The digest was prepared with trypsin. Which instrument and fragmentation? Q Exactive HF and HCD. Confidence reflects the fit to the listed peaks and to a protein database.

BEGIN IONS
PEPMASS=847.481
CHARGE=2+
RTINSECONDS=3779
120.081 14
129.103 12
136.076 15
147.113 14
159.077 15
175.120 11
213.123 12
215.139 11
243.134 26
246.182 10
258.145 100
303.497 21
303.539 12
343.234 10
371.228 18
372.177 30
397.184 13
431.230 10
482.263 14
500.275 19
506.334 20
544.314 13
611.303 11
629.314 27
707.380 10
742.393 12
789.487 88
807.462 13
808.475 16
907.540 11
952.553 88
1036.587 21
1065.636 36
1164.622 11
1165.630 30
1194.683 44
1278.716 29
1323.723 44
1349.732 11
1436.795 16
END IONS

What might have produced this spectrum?
TGVLEEIYPSVFIVK (99%)

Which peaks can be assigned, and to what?
y1 +K 147.11
y2 +V 246.18
y4 +FI 506.33
y7 +PSV 789.49
y8 +Y 952.55
y9 +I 1065.64
y10 +E 1194.68
y11 +E 1323.72
y12 +L 1436.80
b2 +TG 159.08
b3 +V 258.15
b4 +L 371.23
b5 +E 500.28
b6 +E 629.31
b7 +I 742.39
y1-H2O 129.10
b5-H2O 482.26
b6-H2O 611.30
a4 343.23
int. LE-CO 215.14
int. LE 243.13
int. LEE 372.18
int. PSVF 431.23
int. PSVFI 544.31
imm F 120.08
imm Y 136.08